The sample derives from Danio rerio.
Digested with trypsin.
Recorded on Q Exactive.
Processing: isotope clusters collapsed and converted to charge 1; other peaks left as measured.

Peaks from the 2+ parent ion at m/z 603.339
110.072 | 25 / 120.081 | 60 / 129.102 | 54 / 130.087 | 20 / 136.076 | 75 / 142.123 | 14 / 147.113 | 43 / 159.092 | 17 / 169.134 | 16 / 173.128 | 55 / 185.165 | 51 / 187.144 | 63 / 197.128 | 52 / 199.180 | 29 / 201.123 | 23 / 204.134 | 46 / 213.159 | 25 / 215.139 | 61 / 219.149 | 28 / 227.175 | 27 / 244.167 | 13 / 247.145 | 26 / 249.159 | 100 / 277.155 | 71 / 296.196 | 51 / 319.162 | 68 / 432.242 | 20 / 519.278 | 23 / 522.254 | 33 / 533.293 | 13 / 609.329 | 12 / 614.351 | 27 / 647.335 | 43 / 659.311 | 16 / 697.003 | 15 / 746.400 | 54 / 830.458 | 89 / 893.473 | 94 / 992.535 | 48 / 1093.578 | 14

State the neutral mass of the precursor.
The m/z less the proton mass (1.00728), all multiplied by 2, is 1204.663 Da.

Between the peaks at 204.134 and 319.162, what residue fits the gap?
Subtraction gives 115.028, which matches the residue mass of aspartate (D) (115.027).

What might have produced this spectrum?
YIVPTITVDGK
Match confidence: 0.99

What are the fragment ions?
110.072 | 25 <?> / 120.081 | 60 <?> / 129.102 | 54 <y1-H2O> / 130.087 | 20 <y1-NH3> / 136.076 | 75 <imm(Y)> / 142.123 | 14 <?> / 147.113 | 43 <y1> / 159.092 | 17 <?> / 169.134 | 16 <?> / 173.128 | 55 <?> / 185.165 | 51 <?> / 187.144 | 63 <?> / 197.128 | 52 <?> / 199.180 | 29 <?> / 201.123 | 23 <?> / 204.134 | 46 <y2> / 213.159 | 25 <?> / 215.139 | 61 <?> / 219.149 | 28 <?> / 227.175 | 27 <?> / 244.167 | 13 <?> / 247.145 | 26 <?> / 249.159 | 100 <a2> / 277.155 | 71 <b2> / 296.196 | 51 <?> / 319.162 | 68 <y3> / 432.242 | 20 <?> / 519.278 | 23 <y5> / 522.254 | 33 <?> / 533.293 | 13 <?> / 609.329 | 12 <?> / 614.351 | 27 <y6-H2O> / 647.335 | 43 <?> / 659.311 | 16 <?> / 697.003 | 15 <?> / 746.400 | 54 <?> / 830.458 | 89 <y8> / 893.473 | 94 <?> / 992.535 | 48 <?> / 1093.578 | 14 <?>

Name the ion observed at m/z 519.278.
Peak at m/z 519.278, assigned y5: the last 5 residues (TVDGK), charge 1+.

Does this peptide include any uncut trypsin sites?
None present.

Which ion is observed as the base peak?
m/z 249.159 represents a2, namely the first 2 residues (YI), charge 1+, minus CO.